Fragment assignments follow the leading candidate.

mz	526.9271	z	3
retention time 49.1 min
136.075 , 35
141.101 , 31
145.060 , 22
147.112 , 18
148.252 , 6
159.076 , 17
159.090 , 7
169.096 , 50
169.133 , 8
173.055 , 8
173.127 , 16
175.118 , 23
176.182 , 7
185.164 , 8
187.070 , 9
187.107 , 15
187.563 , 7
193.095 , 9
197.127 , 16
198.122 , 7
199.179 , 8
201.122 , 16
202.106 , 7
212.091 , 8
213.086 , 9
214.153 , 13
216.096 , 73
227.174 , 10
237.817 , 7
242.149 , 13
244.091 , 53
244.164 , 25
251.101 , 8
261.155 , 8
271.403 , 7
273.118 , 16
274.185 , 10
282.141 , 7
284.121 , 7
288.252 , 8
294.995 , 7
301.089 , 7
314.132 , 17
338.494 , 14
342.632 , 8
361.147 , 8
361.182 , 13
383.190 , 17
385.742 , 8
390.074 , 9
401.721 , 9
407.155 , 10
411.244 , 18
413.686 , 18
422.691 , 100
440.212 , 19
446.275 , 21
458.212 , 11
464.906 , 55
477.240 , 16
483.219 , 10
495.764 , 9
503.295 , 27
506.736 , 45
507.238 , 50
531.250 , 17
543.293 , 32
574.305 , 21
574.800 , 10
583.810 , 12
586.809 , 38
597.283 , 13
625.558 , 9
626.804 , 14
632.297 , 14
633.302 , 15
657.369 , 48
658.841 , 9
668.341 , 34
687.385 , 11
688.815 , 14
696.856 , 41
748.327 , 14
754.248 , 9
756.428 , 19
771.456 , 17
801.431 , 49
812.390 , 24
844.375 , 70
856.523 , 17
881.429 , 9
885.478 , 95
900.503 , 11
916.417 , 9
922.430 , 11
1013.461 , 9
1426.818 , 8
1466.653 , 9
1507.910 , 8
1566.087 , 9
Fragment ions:
136.08  immonium Y
145.06  a1
173.06  b1
175.12  y1
216.10  a2
244.09  b2
273.12  internal-SGGA
274.19  y2
407.16  b3
411.24  y3
543.29  y10^2+
574.31  y4
586.81  y11^2+
668.34  y12^2+
687.39  y5
801.43  y6
900.50  y7
Candidates, best first:
1. [Carbamidomethyl]-DAYSGGAVNLYHVR [80%]
2. D[Carbamidomethyl]AYSGGAVNLYHVR [10%]
Localization is not certain.
Species: Homo sapiens; Observed mass: 1577.759 Da

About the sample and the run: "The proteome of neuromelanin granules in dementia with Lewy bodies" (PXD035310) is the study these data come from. The material is from Homo sapiens. Protease for the digest: trypsin. Instrument and fragmentation method: Orbitrap Fusion Lumos, HCD.